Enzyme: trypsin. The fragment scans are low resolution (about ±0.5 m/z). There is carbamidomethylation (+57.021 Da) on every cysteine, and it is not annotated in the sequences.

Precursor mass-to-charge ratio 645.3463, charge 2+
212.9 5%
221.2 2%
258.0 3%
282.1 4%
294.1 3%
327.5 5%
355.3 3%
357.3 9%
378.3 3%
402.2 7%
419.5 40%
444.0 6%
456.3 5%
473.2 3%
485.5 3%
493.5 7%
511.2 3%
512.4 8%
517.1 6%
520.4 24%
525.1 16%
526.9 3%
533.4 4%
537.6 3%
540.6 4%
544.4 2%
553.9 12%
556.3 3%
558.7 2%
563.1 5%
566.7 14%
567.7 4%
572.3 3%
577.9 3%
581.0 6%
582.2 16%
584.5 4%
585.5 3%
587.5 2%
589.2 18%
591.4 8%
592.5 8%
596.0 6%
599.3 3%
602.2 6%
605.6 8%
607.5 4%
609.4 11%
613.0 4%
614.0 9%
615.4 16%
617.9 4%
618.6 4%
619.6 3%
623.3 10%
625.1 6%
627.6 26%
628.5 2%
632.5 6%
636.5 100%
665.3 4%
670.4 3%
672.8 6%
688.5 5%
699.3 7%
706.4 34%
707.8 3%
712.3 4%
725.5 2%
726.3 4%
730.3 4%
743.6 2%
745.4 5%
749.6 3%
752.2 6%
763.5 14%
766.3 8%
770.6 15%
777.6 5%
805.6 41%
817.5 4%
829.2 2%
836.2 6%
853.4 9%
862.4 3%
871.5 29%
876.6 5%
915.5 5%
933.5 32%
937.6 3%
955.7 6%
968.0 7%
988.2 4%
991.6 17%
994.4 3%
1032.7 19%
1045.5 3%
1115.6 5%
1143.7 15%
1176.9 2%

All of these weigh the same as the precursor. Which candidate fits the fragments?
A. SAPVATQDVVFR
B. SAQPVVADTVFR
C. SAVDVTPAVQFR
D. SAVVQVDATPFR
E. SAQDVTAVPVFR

D = SAVVQVDATPFR.

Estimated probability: 99%
Peaks accounted for:
419.5 y(3)+
520.4 y(4)+
591.4 y(5)+
706.4 y(6)+
805.6 y(7)+
933.5 y(8)+
1032.7 y(9)+
566.7 y(10)++
357.3 b(4)+
485.5 b(5)+
584.5 b(6)+
699.3 b(7)+
770.6 b(8)+
871.5 b(9)+
1115.6 b(11)+
688.5 y(6)-H2O+
915.5 y(8)-H2O+
853.4 b(9)-H2O+
636.5 precursor-H2O++